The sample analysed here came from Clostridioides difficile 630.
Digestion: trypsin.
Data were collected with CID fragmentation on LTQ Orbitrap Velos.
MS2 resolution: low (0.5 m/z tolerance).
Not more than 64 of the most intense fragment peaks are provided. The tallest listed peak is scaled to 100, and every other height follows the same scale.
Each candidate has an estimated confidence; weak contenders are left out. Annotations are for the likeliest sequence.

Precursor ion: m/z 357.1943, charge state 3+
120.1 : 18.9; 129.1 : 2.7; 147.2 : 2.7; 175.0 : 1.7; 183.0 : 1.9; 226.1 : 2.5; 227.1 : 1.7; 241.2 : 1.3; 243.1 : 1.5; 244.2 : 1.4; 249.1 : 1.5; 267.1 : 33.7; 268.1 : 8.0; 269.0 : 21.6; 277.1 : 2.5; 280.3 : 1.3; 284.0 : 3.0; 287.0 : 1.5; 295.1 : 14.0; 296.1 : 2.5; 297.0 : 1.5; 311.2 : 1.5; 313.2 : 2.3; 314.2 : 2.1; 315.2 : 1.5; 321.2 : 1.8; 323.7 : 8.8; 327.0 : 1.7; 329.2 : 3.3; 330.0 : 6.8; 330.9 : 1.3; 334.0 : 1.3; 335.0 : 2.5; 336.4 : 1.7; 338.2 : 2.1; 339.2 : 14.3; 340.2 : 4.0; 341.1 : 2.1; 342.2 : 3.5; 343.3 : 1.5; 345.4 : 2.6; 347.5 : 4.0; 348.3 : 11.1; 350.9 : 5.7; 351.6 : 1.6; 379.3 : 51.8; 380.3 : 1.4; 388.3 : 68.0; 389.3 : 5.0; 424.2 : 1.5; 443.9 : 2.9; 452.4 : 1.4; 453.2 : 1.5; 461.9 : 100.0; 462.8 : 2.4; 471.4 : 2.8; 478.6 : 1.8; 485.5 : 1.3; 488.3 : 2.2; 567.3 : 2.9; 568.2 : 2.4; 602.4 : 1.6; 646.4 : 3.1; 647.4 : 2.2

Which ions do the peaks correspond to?
147.2 is y1 | 646.4 is y6 | 323.7 is y6^2+ | 388.3 is y7^2+ | 461.9 is y8^2+ | 295.1 is b2 | 379.3 is y7-H2O^2+ | 277.1 is b2-H2O | 267.1 is a2 | 120.1 is Imm-F

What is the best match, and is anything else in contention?
FFESGLNKK - firm, 99%

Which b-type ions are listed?
b2.

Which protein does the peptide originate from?
Glycosyltransferase (CD630_02400, Q18CX6), residues 99 to 107.

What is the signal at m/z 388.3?
That's y7^2+ at m/z 388.3, in other words the last 7 residues (ESGLNKK), charge 2+.